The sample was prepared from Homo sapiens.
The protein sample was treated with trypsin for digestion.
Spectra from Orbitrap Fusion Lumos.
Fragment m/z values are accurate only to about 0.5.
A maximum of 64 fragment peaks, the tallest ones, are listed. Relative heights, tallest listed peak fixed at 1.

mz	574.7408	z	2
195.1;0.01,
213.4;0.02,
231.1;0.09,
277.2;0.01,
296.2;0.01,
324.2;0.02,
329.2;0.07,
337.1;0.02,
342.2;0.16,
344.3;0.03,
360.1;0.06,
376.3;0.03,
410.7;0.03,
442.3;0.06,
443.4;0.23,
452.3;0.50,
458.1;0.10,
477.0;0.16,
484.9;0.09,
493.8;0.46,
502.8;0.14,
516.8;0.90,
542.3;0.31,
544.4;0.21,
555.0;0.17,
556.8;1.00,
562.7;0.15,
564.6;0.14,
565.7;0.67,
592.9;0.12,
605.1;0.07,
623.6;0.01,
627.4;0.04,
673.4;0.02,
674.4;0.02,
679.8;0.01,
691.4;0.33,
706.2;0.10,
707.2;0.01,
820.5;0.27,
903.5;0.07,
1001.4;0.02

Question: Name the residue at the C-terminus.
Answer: Glutamate, i.e. E.

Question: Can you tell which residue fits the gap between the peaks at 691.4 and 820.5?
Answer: The two peaks differ by 129.1; this matches glutamate (E), residue mass 129.0.

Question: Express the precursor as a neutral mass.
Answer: The expression (m/z − 1.00728) × 2 evaluates to 1147.467 Da.

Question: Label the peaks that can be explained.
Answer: 231.1 (y2-H3PO4), 329.2 (y2), 344.3 (b1), 360.1 (y3-H3PO4), 443.4 (b2), 458.1 (y3), 544.4 (b3), 565.7 (p-H2O^2+), 605.1 (y4), 673.4 (b4-H2O), 691.4 (b4), 706.2 (y5), 820.5 (b5), 903.5 (b6-H3PO4), 1001.4 (b6)

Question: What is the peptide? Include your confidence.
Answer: [TMT6plex]-NVTM[Oxidation]ET[Phospho]E - 99%